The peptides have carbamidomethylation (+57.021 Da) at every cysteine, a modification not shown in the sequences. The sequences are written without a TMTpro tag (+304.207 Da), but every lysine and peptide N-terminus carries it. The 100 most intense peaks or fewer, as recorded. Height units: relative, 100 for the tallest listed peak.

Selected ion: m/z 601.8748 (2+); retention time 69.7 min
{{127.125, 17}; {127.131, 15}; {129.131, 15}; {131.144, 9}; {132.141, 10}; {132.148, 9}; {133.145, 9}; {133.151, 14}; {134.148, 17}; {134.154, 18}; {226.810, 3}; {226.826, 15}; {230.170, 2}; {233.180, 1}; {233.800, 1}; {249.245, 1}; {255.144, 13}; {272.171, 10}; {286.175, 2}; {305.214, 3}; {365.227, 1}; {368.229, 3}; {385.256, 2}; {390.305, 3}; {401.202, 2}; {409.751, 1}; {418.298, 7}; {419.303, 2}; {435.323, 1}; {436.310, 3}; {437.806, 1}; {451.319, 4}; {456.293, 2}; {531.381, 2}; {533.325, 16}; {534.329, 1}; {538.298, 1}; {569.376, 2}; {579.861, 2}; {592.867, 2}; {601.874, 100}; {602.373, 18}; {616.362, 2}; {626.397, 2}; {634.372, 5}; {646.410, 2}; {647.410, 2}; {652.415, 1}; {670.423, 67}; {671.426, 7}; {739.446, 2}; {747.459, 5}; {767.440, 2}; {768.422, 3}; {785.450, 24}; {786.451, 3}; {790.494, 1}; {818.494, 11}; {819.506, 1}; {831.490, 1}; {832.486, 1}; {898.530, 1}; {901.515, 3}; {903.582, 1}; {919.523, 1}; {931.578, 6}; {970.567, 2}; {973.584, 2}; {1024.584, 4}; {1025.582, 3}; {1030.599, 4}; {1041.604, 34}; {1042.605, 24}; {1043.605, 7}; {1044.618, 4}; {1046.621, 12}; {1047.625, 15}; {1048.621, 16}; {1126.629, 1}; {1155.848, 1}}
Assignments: 272.171 is y2 +PR, 385.256 is y3 +L, 456.293 is y4 +A, 569.376 is y5 +L, 670.423 is y6 +T, 785.450 is y7 +N[+0.9840], 418.298 is b1 +L, 533.325 is b2 +N[+0.9840], 634.372 is b3 +T, 747.459 is b4 +L, 818.494 is b5 +A, 931.578 is b6 +L, 255.144 is y2-NH3, 368.229 is y3-NH3, 652.415 is y6-H2O, 767.440 is y7-H2O, 768.422 is y7-NH3, 616.362 is b3-H2O, 390.305 is a1, 790.494 is a5, 903.582 is a6, 592.867 is precursor-H2O^2, 601.874 is precursor^2, 286.175 is TLA internal, 401.202 is N[+0.9840]TLA internal, 305.214 is cleaved tag, 127.125 is tag reporter, 127.131 is tag reporter, 129.131 is tag reporter, 131.144 is tag reporter, 132.141 is tag reporter, 132.148 is tag reporter, 133.145 is tag reporter, 133.151 is tag reporter, 134.148 is tag reporter, 134.154 is tag reporter, 419.303 is b1 iso1, 534.329 is b2 iso1, 602.373 is precursor^2 iso1, 671.426 is y6 iso1, 786.451 is y7 iso1
Top hit: LN[+0.9840]TLALPR (0.99)
Modifications: deamidation on N2
Chemical formula: C48[13C]7H96N12[15N]2O15
Monoisotopic mass: 1201.7355 Da
Matched intensity: 71%
Bond coverage: 6 of 7
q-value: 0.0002
Protein match: Large ribosomal subunit protein uL5 (rplE, Q6MJ25)
Position in protein: 103-110
Organism: Bdellovibrio bacteriovorus
Order taken from the database: P7-R8

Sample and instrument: Digest: trypsin. Instrument used: Orbitrap Fusion Lumos.